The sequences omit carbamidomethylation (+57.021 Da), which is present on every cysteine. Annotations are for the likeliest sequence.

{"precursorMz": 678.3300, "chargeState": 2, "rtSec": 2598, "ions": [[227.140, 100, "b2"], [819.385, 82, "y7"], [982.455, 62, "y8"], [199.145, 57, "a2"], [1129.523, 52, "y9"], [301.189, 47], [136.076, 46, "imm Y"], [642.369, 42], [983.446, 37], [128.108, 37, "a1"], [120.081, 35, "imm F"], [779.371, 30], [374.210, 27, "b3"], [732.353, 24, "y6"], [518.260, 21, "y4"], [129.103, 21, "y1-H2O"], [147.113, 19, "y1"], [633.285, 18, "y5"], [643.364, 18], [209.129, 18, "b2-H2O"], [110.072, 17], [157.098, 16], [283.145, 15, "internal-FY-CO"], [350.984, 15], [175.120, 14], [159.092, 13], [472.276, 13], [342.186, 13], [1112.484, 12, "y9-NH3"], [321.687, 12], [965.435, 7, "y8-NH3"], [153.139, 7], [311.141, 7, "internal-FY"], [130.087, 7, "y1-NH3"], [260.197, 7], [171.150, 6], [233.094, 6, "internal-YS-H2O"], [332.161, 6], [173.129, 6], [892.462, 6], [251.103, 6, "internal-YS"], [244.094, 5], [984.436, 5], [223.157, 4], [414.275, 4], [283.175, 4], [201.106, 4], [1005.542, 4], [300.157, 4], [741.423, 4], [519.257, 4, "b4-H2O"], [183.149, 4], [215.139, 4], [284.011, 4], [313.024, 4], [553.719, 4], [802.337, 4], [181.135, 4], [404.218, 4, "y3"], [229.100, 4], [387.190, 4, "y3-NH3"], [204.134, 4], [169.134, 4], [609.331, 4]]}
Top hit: (+42.01)-LAFYSVDNQEK
Probability correct: 0.99
Molecular formula: C61H90N14O21; Precursor mass error: +3.6 ppm; Matched intensity: 63%; Backbone bonds with an ion: 8 of 10; Protein match: E3 ubiquitin-protein ligase RNF135 (RNF135, Q8IUD6); Residues: 387-397; Organism: Homo sapiens; Observed mass: 1354.645 Da; Residues the ladder does not order: L1-A2, Q9-E10

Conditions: The sample was sourced from Homo sapiens. Digestion: trypsin. For these spectra the fragmentation method was HCD.